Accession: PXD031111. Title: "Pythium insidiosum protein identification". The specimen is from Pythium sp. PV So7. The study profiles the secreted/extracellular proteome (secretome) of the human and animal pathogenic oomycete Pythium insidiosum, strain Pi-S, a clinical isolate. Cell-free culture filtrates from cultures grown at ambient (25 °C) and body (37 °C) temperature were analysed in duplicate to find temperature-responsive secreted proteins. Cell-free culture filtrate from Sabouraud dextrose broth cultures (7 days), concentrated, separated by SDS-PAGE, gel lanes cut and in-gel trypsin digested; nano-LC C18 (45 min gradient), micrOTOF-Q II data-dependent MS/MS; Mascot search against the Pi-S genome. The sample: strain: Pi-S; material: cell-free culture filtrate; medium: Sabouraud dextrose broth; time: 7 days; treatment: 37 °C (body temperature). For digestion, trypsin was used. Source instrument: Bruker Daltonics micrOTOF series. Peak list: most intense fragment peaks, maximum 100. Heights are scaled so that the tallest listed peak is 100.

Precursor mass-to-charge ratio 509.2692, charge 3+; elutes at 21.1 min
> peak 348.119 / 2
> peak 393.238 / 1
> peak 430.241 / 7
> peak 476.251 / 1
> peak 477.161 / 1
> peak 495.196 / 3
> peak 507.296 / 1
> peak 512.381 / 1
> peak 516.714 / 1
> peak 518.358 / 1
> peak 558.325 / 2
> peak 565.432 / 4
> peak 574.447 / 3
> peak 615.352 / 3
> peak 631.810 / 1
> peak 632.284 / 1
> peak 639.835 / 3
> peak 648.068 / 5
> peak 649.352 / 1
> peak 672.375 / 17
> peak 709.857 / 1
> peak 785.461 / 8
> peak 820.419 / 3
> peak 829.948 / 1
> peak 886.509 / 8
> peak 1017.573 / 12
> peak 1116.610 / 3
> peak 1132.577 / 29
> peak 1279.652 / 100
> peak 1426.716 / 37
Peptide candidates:
  VFFDMTLGGKPTGR: 0.99
Molecular formula: C69H108N18O19S
Bonds covered: 9 of 13
Protein: Peptidyl-prolyl cis-trans isomerase (P43SY_004332, A0AAD5LTR3)
Protein positions: 6-19
Observed mass: 1524.786 Da
Order not fixed by the main ion series: D4-M5, P11-R14
Fragment assignments:
- 393.238: y8^2
- 430.241: y4
- 558.325: y5
- 615.352: y6
- 631.810: y12-17^2
- 672.375: y7
- 785.461: y8
- 886.509: y9
- 1132.577: y11
- 1279.652: y12
- 1426.716: y13